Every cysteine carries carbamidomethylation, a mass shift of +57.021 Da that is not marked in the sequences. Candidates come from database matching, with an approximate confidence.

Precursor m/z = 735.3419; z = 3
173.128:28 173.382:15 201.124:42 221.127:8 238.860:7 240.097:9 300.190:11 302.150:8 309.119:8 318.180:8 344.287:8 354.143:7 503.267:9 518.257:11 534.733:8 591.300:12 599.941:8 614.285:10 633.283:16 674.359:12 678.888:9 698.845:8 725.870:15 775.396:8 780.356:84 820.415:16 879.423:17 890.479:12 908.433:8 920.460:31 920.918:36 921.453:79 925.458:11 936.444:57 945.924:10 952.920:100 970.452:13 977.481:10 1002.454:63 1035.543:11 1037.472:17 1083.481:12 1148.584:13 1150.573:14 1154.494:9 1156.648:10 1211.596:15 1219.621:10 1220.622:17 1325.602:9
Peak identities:
| m/z | ion |
|---|---|
| 518.257 | y4 |
| 633.283 | y5 +D |
| 780.356 | y6 +F |
| 879.423 | y7 +V |
| 936.444 | y8 +G |
| 1083.481 | y9 +M[+15.9949] |
| 952.920 | y17(2+) |
| 1002.454 | y18(2+) +V |
| 201.124 | b2 +TV |
| 300.190 | b3 +V |
| 890.479 | b9 |
| 1325.602 | b13 |
| 920.918 | y17-CH4SO(2+) |
| 970.452 | y18-CH4SO(2+) |
| 173.128 | a2 |
Peptide candidates:
1. TVVPGHGEICAM[+15.9949]GVFDDVER: almost certain
Formula: C93H146N26O32S2; Calculated mass: 2203.0038 Da; Explained intensity: 53%; Bonds covered: 9 of 19; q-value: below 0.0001

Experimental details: The sample was prepared from Ferrimicrobium acidiphilum DSM 19497. The sample: strain: DSM 19497; material: cells. Peptides were generated by digestion with trypsin. Instrument: Orbitrap Fusion, HCD.